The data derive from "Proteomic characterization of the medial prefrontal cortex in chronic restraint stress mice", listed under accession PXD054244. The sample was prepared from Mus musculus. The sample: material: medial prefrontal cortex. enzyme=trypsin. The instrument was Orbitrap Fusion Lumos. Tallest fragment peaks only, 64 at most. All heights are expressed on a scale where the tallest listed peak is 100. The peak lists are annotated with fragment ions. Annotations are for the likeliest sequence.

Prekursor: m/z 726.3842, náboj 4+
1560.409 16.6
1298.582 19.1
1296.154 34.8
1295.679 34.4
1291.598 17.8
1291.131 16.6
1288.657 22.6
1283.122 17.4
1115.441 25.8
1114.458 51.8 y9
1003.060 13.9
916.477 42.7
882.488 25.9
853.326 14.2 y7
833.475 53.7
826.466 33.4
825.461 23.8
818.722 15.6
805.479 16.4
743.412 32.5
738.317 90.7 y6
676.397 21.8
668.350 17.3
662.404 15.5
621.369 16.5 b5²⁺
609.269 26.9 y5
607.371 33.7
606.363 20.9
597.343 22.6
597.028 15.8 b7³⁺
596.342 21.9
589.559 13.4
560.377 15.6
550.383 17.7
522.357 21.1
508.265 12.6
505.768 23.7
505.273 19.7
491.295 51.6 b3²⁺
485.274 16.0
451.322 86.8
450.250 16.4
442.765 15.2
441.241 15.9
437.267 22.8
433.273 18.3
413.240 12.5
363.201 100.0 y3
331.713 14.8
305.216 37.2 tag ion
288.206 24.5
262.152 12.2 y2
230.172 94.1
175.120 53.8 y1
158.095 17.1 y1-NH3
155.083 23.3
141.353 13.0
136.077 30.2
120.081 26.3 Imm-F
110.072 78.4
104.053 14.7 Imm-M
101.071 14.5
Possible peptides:
- (tmtpro)-K(tmtpro)EDIFK(tmtpro)DNFDEMDTSR (prob. 99%)
Modified residues: a TMTpro tag on the N-terminus, a TMTpro tag on K1 and a TMTpro tag on K6
Calculated monoisotopic mass: 2901.5000 Da
Explained intensity: 30%
Cleavages seen: 9 of 15
Protein match: Tubulin gamma-1 chain (Tubg1, P83887)
Protein positions: 410-425
Taxon: Mus musculus
Precursor neutral mass: 2901.508 Da
Stretches of unproven order: K1-D3, I4-F5, K6-D7, N8-F9, M12-D13